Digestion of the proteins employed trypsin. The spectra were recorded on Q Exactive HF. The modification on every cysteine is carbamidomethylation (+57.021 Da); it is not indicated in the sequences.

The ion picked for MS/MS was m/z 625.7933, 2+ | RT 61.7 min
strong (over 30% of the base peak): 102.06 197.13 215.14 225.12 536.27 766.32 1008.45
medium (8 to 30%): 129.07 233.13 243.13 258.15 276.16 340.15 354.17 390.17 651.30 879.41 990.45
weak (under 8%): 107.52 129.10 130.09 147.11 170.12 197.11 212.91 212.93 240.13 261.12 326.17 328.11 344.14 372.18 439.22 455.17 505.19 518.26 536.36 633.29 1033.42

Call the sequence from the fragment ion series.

Taking the precursor at m/z 625.7933 with its charge of 2+, we get a neutral mass of 1249.572 Da.

We read the y series from the C-terminus, starting from water plus a proton (19.018):
y1 147.11: +128.09 = K
y2 276.16: +129.05 = E
y3 439.22: +163.06 = Y
y4 536.27: +97.05 = P
y5 651.30: +115.03 = D
y6 766.32: +115.02 = D
y7 879.41: +113.09 = L/I
y8 1008.45: +129.04 = E
Final y -> MH+: 242.13 = perhaps E + L/I, or K + N (order unknown)

Series: b; read from: N-terminus; start: a proton (1.007):
b2 243.13: +242.12 = perhaps E + L/I, or K + N (order unknown)
b3 372.18: +129.05 = E

These singly charged ions give only part of the sequence: <gap 242.12>ELDDPYEK. L = Leu or Ile.

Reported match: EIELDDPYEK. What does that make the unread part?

- EI: calculated 242.127, observed 242.12
Total: 1249.571 Da calculated, 1249.572 Da from the precursor.

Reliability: 0.99
Fragment matches: 147.11 [y1], 276.16 [y2], 439.22 [y3], 536.27 [y4], 651.30 [y5], 766.32 [y6], 879.41 [y7], 1008.45 [y8], 243.13 [b2], 372.18 [b3], 129.10 [y1-H2O], 130.09 [y1-NH3], 258.15 [y2-H2O], 518.26 [y4-H2O], 633.29 [y5-H2O], 990.45 [y8-H2O], 225.12 [b2-H2O], 354.17 [b3-H2O], 102.06 [a1], 215.14 [a2], 233.13 [internal-PY-CO], 261.12 [internal-PY], 328.11 [internal-DDP], 344.14 [internal-LDD], 390.17 [internal-PYE], 505.19 [internal-DPYE]